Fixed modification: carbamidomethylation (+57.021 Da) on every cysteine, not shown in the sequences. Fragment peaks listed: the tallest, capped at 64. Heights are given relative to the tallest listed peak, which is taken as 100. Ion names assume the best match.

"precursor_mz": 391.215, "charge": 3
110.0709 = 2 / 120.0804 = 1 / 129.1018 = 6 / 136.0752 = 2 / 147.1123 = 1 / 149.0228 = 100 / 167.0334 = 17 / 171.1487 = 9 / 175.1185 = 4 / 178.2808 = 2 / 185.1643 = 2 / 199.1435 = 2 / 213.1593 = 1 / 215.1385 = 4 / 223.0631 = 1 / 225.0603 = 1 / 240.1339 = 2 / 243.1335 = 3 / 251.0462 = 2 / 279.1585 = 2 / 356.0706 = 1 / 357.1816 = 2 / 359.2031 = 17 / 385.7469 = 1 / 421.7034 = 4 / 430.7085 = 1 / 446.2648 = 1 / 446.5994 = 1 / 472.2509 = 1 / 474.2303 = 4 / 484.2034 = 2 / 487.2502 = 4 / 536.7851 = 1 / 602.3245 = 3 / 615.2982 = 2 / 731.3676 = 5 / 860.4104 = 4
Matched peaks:
  175.1185 y1
  359.2031 y3
  474.2303 y4
  602.3245 y5
  731.3676 y6
  860.4104 y7
  430.7085 y7(2+)
  487.2502 y8(2+)
  536.7851 y9(2+)
  199.1435 b2
  357.1816 y6-H2O(2+)
  421.7034 y7-H2O(2+)
  171.1487 a2
Proposed peptide: VVLEEKDPSR
Posterior probability: 99%
PTMs: none; Theoretical neutral mass: 1170.6245 Da; Intensity explained: 27%; Cleavages seen: 8 of 9; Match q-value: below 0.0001; From protein: Regulator of G-protein signaling 12 (RGS12, O14924); Location: 1099-1108; Observed mass: 1170.623 Da; Order taken from the database: P8-S9

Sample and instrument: Source species: Homo sapiens. Sample conditions: strain: U2OS; material: cells; genotype: overexpression of TMEM55B-GFP; extract: GFP immunoprecipitation, gel bands. Digestion: trypsin. Fragmentation: HCD; instrument: Orbitrap Fusion Lumos.